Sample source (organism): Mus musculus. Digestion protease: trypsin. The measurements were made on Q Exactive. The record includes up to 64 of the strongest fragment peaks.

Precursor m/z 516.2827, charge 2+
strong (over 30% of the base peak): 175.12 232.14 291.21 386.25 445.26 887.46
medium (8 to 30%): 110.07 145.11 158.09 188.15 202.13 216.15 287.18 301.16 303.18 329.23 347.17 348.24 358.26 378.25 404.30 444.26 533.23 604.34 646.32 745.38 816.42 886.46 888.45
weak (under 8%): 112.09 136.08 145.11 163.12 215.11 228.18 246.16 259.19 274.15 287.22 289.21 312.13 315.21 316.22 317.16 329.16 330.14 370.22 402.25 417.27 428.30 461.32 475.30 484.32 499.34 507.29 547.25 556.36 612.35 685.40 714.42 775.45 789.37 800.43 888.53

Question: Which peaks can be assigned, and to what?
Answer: 112.09: imm R-NH3, 145.11: whole tag, 158.09: y1-NH3+, 175.12: y1+, 188.15: a1+, 215.11: y2-NH3+, 216.15: b1+, 232.14: y2+, 259.19: a2+, 287.18: b2+, 329.16: y3-H2O+, 330.14: y3-NH3+, 347.17: y3+, 358.26: a3+, 386.25: b3+, 499.34: b4+, 533.23: y5+, 556.36: b5+, 646.32: y6+, 685.40: b6+, 745.38: y7+, 800.43: b7+, 816.42: y8+

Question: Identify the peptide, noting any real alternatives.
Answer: (itraq4)-AAVLGEN(deam)GR
Match confidence: almost certain

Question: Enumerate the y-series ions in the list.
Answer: y1, y2, y3, y5, y6, y7 and y8.